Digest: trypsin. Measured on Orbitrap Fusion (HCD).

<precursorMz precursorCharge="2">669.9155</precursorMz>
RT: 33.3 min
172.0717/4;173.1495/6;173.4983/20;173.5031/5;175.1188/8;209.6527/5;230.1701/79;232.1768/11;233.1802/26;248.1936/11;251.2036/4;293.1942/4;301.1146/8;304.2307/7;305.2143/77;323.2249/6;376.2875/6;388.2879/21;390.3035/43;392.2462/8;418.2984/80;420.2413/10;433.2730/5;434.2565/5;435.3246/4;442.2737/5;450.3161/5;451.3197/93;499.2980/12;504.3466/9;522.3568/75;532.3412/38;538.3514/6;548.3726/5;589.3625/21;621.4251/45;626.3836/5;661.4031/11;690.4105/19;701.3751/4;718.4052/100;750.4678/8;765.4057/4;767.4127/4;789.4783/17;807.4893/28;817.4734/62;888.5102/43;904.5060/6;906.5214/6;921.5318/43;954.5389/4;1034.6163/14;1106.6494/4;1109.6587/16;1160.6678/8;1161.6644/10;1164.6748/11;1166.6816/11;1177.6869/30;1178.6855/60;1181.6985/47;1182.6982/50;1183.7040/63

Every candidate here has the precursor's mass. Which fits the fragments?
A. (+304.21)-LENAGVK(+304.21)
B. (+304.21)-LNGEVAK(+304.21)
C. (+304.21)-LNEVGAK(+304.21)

Candidate B, (+304.21)-LNGEVAK(+304.21). Matched b and y ions by option: 4 for A, 12 for B and 8 for C.

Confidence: 98%
Ion assignments: b4 = 718.4052; y1 = 451.3197; b1 = 418.2984; whole tag = 305.2143; y2 = 522.3568; b5 = 817.4734; y3 = 621.4251; a1 = 390.3035; y6 = 921.5318; b6 = 888.5102; b2 = 532.3412; y5 = 807.4893; b3 = 589.3625; a4 = 690.4105; y5-H2O = 789.4783; precursor-NH3^2 = 661.4031; a2 = 504.3466; y4 = 750.4678; internal NGE = 301.1146; y6-NH3 = 904.5060; internal NG = 172.0717; b4-NH3 = 701.3751